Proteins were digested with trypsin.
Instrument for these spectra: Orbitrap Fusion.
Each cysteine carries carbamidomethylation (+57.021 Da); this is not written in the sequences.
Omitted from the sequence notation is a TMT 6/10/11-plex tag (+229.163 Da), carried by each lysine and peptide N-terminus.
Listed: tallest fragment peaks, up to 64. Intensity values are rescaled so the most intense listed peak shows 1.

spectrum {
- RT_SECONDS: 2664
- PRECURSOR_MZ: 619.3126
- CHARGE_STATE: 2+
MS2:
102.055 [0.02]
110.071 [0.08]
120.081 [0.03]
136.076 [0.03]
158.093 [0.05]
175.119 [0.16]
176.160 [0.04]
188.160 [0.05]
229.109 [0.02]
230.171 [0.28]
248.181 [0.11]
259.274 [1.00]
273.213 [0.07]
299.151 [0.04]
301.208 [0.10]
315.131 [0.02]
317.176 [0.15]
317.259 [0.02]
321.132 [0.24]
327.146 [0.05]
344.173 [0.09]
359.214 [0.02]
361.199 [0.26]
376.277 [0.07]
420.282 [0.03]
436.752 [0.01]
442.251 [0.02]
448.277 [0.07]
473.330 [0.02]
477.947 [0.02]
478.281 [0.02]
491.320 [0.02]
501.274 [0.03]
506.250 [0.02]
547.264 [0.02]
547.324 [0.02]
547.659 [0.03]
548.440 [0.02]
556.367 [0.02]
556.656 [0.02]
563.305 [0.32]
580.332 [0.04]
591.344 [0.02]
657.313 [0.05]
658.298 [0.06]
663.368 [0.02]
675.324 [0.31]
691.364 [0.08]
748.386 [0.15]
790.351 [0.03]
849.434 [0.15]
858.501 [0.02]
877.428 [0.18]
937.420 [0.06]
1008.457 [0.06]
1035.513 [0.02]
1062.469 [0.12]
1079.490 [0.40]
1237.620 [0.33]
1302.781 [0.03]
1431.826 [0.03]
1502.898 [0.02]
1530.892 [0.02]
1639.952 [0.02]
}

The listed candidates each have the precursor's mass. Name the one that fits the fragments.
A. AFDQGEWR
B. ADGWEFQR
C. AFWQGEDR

It's A: AFDQGEWR.

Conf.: 99%
Explained peaks:
102.055  immonium E
120.081  immonium F
158.093  y1-NH3
175.119  y1
230.171  cleaved tag
273.213  a1
301.208  b1
315.131  int(QGE)
344.173  y2-NH3
361.199  y2
420.282  a2
448.277  b2
547.264  y4
563.305  b3
657.313  y5-H2O
658.298  y5-NH3
663.368  a4
675.324  y5
691.364  b4
748.386  b5
790.351  y6
849.434  a6
877.428  b6
937.420  y7
1237.620  precursor